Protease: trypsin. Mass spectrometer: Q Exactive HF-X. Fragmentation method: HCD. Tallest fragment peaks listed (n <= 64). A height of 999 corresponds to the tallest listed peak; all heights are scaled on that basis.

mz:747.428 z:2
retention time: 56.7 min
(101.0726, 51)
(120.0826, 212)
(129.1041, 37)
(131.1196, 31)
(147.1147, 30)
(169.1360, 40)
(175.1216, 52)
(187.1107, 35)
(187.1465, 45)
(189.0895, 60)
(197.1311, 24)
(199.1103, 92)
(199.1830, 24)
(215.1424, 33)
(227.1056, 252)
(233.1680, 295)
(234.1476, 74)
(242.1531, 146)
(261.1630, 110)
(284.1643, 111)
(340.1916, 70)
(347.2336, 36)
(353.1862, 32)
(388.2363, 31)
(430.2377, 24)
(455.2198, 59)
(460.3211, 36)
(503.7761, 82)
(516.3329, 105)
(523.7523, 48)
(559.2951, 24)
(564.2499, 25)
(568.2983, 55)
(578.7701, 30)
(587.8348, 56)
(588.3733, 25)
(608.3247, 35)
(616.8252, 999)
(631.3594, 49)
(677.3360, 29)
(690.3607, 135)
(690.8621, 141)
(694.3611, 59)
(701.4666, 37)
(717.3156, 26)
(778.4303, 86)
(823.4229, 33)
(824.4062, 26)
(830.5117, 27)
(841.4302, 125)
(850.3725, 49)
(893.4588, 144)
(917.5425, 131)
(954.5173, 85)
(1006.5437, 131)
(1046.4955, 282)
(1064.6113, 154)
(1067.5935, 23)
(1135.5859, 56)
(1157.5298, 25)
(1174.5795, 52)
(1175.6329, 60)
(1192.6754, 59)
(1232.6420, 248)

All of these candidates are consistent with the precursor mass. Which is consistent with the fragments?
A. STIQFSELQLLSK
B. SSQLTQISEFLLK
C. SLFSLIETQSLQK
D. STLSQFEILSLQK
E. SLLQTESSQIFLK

A fits best. Series b and y, matched ions: 12 for A, 1 for B, 1 for C, 6 for D and 1 for E.

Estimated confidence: fairly confident, 90%
Ion assignments: immonium Q 101.0726, immonium F 120.0826, y1-18 129.1041, y1 147.1147, b2 189.0895, y2 234.1476, b3-18 284.1643, y3 347.2336, b4 430.2377, y4 460.3211, b5-18 559.2951, y10-18(2+) 587.8348, y5 588.3733, y6 701.4666, y7 830.5117, y8 917.5425, y9 1064.6113, y10-17 1175.6329, y10 1192.6754